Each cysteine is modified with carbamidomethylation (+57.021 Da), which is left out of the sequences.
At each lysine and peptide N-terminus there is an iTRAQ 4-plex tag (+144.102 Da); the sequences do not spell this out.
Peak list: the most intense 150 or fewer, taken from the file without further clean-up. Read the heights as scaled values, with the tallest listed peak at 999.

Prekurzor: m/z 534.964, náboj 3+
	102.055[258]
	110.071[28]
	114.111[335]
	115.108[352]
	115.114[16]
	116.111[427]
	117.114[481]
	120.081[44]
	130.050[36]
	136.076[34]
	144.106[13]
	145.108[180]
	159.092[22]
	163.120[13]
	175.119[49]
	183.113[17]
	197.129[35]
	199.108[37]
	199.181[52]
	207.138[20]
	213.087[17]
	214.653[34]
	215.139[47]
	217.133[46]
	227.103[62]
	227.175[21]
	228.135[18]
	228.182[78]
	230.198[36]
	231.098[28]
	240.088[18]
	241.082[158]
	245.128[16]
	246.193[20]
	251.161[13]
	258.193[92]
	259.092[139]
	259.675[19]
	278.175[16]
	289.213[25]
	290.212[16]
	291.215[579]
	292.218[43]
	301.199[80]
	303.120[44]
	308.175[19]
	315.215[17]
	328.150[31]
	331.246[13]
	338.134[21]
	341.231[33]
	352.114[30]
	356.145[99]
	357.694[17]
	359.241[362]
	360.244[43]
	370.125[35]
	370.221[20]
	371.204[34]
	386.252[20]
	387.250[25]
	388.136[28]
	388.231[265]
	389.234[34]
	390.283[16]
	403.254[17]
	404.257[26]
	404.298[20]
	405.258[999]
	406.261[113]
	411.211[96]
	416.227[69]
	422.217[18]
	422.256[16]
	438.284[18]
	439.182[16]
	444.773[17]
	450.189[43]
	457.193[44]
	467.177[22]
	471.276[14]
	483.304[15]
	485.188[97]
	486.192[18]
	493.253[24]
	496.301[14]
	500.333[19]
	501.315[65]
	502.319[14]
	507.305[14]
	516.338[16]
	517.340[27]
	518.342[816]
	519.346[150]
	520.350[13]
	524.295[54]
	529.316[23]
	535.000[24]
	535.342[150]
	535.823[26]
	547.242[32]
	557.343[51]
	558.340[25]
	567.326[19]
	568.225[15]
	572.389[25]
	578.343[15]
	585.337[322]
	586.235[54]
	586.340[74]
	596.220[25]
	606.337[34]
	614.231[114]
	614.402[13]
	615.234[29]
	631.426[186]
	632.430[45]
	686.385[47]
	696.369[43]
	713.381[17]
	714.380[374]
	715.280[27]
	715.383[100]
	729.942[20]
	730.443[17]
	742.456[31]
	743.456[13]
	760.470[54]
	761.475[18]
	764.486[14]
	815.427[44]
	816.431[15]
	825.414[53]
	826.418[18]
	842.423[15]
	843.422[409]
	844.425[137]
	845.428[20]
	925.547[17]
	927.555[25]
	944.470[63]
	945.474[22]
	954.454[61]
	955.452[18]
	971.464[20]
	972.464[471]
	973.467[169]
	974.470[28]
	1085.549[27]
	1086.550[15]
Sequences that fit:
1. LTPEEEEILNK | 0.99
Modifications: only the fixed ones
Formula: C65[13C]6H119N15[15N]2O24
Monoisotopic mass: 1601.8756 Da
Cleavages seen: 9 of 10
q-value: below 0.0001
Species: Mus musculus
Observed mass: 1601.870 Da
Annotation: y1+ = 291.215, y2+ = 405.258, y3+ = 518.342, y3++ = 259.675, y4+ = 631.426, y5+ = 760.470, b1+ = 258.193, b2+ = 359.241, b4+ = 585.337, b5+ = 714.380, b6+ = 843.422, b7+ = 972.464, b8+ = 1085.549, y2-H2O+ = 387.250, y2-NH3+ = 388.231, y3-H2O+ = 500.333, y3-NH3+ = 501.315, y3-NH3++ = 251.161, y4-NH3+ = 614.402, y5-H2O+ = 742.456, b2-H2O+ = 341.231, b3-H2O+ = 438.284, b4-H2O+ = 567.326, b5-H2O+ = 696.369, b6-H2O+ = 825.414, b7-H2O+ = 954.454, a1+ = 230.198, a2+ = 331.246, a4+ = 557.343, a5+ = 686.385, a6+ = 815.427, a7+ = 944.470, int TP = 199.108, int IL-CO = 199.181, int PE = 227.103, int IL = 227.175, int LN = 228.135, int EE-CO = 231.098, int EE-H2O = 241.082, int EE = 259.092, int TPE = 328.150, int PEE-H2O = 338.134, int PEE = 356.145, int EEE-H2O = 370.125, int EEE = 388.136, int TPEE = 457.193, int PEEE = 485.188, int PEEEE = 614.231, E immonium = 102.055, whole tag = 145.108, reporter = 114.111, reporter = 115.108, reporter = 115.114, reporter = 116.111, reporter = 117.114, y1+ iso1 = 292.218, b2+ iso1 = 360.244, y2-NH3+ iso1 = 389.234, y2+ iso1 = 406.261, int PEEE iso1 = 486.192, y3-NH3+ iso1 = 502.319, y3+ iso1 = 519.346, y3+ iso2 = 520.350, b4+ iso1 = 586.340, int PEEEE iso1 = 615.234, y4+ iso1 = 632.430, b5+ iso1 = 715.383, y5-H2O+ iso1 = 743.456, y5+ iso1 = 761.475, a6+ iso1 = 816.431, b6-H2O+ iso1 = 826.418, b6+ iso1 = 844.425, b6+ iso2 = 845.428, a7+ iso1 = 945.474, b7-H2O+ iso1 = 955.452, b7+ iso1 = 973.467, b7+ iso2 = 974.470, b8+ iso1 = 1086.550

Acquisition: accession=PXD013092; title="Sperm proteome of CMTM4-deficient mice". The sample material stems from Mus musculus. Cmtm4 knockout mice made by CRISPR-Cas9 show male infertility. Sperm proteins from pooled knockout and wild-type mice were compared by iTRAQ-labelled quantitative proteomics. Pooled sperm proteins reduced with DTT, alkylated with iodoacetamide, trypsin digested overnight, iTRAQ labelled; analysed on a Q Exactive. Conditions of this sample: material: sperm; itraq mix: Cmtm4 knockout and wild type. Protein digestion was performed with trypsin. The peptides were measured on Q Exactive.